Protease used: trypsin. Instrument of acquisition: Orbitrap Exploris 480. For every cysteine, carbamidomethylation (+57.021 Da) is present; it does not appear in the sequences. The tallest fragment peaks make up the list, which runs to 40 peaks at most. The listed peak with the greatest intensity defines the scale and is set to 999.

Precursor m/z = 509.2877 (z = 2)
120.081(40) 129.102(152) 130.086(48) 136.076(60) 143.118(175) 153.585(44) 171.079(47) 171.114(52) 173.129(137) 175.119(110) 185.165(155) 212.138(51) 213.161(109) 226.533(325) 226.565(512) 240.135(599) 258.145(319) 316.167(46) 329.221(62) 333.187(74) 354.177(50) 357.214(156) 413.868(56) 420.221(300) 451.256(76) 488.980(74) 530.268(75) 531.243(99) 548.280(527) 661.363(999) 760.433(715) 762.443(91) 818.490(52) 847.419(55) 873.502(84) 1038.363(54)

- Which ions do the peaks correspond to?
  y(1) +R	175.119
y(3) +GT	333.187
y(4) +S	420.221
y(5) +Q	548.280
y(6) +L	661.363
y(7) +V	760.433
b(3) +GSI	258.145
b(4) +V	357.214
y(5)-H2O	530.268
b(3)-H2O	240.135
a(4)	329.221
IV-CO internal	185.165
IV internal	213.161

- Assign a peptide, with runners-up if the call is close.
  GSIVLQSGTR [firm]

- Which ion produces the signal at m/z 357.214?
  Ion b(4) is the peak at m/z 357.214: the first 4 residues (GSIV), charge 1+.

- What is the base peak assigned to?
  The peak at m/z 661.363 is the ion y(6), which here means the last 6 residues (LQSGTR), charge 1+.

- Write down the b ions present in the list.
  b3 and b4.